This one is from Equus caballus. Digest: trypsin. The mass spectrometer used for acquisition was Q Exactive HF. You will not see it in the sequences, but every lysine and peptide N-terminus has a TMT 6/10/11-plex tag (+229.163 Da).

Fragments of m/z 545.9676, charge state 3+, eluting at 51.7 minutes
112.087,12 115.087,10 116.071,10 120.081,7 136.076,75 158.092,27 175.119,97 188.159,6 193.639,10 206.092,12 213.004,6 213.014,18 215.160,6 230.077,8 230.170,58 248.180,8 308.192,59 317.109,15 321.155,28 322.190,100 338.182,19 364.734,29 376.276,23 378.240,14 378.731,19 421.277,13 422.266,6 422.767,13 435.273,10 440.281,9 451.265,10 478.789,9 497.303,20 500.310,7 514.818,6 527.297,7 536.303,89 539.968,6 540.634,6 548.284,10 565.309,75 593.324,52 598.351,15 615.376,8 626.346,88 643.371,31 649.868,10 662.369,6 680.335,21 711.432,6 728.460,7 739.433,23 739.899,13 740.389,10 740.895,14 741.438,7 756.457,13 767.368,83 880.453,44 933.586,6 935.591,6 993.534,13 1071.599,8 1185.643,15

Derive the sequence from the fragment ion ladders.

The precursor at m/z 545.9676, charge 3+, has a neutral mass of 1634.881 Da.

We read the y series from the C-terminus, starting from water plus a proton (19.018):
y1 175.119: +156.101 = R
y2 338.182: +163.063 = Y
y3 451.265: +113.083 = L/I
y4 565.309: +114.044 = N
y5 680.335: +115.026 = D
y6 767.368: +87.033 = S
y7 880.453: +113.085 = L/I
y8 993.534: +113.081 = L/I
Last y -> MH+ (whole peptide): 642.35 = a stretch that the mass alone does not identify

b series, N-terminal end first, starting from the mass of a proton (1.007):
b? 643.371: +642.364 = a stretch that the mass alone does not identify
b? 756.457: +113.086 = L/I
b? 1071.599: +315.142 = a stretch that the mass alone does not identify
b? 1185.643: +114.044 = N
How far from the last b ion to MH+ minus water? 432.23 = a stretch that the mass alone does not identify

So far the sequence reads <gap 642.364>LLSDNLYR, with masses in place of the unread parts. Read L as L or I.

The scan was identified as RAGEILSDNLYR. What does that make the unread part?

The gap of 642.364 is [+229.1629]-RAGE, calculated 642.365.
Total: 1634.894 Da calculated, 1634.881 Da from the precursor.

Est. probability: 0.99
Peak assignments:
- immonium R-NH3, 112.087
- immonium Y, 136.076
- y1-NH3, 158.092
- y1, 175.119
- b1++, 193.639
- internal DN, 230.077
- intact tag, 230.170
- internal SDN, 317.109
- y2-NH3, 321.155
- b4++, 322.190
- y2, 338.182
- b5++, 378.731
- b6++, 435.273
- b2-NH3, 440.281
- y3, 451.265
- b7++, 478.789
- b3-NH3, 497.303
- b8-H2O++, 527.297
- b8++, 536.303
- parent-H2O+++, 539.968
- y4-NH3, 548.284
- y4, 565.309
- b9++, 593.324
- a4, 615.376
- b4-NH3, 626.346
- b4, 643.371
- b10++, 649.868
- y5, 680.335
- a5, 728.460
- b5-NH3, 739.433
- b5, 756.457
- y6, 767.368
- y7, 880.453
- y8, 993.534
- b8, 1071.599
- b9, 1185.643